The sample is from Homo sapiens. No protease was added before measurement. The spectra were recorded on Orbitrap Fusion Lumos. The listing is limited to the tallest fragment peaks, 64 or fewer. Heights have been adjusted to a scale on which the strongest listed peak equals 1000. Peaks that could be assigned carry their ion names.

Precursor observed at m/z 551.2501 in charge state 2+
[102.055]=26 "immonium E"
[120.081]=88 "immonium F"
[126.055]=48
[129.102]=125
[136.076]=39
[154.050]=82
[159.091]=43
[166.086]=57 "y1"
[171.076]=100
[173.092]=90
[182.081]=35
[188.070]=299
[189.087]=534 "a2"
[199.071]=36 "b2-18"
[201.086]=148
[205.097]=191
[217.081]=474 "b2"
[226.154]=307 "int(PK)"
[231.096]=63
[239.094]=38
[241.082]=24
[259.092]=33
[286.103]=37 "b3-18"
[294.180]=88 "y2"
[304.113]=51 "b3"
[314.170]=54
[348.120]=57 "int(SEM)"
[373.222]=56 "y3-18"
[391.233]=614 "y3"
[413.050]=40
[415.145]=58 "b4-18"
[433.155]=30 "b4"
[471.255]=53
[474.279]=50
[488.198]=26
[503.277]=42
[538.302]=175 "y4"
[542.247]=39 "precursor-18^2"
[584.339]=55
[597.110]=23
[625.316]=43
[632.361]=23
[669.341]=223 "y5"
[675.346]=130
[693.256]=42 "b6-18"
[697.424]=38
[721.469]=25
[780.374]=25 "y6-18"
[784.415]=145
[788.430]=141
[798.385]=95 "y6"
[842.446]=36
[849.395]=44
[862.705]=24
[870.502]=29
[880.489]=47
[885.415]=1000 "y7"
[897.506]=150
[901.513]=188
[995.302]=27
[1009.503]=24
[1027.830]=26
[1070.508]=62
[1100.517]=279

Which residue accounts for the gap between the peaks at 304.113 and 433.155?
For a gap of 129.042, the match is glutamate (E), with residue mass 129.043.

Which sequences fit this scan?
SESEMFPKF
Match confidence: firm, 99%
Further peaks fit a co-eluting peptide: AEIIKNDLW (2+), giving b2 201.086; y1 205.097; b3 314.170; y5 675.346; b7 784.415; y6 788.430; b8 897.506; y7 901.513